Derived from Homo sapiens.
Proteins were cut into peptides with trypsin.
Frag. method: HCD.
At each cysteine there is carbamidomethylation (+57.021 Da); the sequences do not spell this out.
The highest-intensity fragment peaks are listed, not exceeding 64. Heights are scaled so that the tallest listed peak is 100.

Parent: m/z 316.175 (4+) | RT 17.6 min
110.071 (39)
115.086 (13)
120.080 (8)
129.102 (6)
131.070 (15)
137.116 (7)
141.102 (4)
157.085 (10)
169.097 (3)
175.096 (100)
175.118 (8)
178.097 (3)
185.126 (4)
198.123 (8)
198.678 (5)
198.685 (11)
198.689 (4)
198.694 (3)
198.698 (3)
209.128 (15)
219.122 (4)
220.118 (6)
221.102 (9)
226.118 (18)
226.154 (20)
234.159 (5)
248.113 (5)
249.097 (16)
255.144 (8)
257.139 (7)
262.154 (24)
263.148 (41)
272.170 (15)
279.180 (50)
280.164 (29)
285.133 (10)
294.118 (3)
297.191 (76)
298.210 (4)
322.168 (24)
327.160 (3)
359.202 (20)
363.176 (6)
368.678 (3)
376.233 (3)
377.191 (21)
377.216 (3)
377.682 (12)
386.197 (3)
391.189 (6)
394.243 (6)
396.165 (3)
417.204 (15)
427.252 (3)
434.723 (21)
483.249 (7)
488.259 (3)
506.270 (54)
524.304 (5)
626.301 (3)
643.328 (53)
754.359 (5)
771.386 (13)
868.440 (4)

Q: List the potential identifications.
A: KPAPPQHFSPR (prob. 99%)

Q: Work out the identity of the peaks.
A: 110.071 = imm(H), 120.080 = imm(F), 141.102 = internal PA-CO, 169.097 = internal PA, 175.118 = y1, 198.123 = internal PQ-CO, 209.128 = b2-NH3, 226.118 = internal PQ, 226.154 = b2, 255.144 = y2-NH3, 257.139 = internal HF-CO, 272.170 = y2, 279.180 = b3-H2O, 280.164 = b3-NH3, 285.133 = internal HF, 297.191 = b3, 322.168 = y5^2, 359.202 = y3, 363.176 = internal PQH, 376.233 = b4-H2O, 377.191 = y6-H2O^2, 377.216 = b4-NH3, 377.682 = y6-NH3^2, 386.197 = y6^2, 394.243 = b4, 434.723 = y7^2, 483.249 = y8^2, 488.259 = y4-H2O, 506.270 = y4, 626.301 = y5-NH3, 643.328 = y5, 754.359 = y6-NH3, 771.386 = y6, 868.440 = y7

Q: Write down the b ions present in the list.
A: b2, b3 and b4.

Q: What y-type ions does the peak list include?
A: y1, y2, y3, y4, y5, y6, y7 and y8.

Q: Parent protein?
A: Ubiquitin carboxyl-terminal hydrolase 36 (USP36, Q9P275), residues 538 to 548.

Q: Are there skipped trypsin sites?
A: It has none.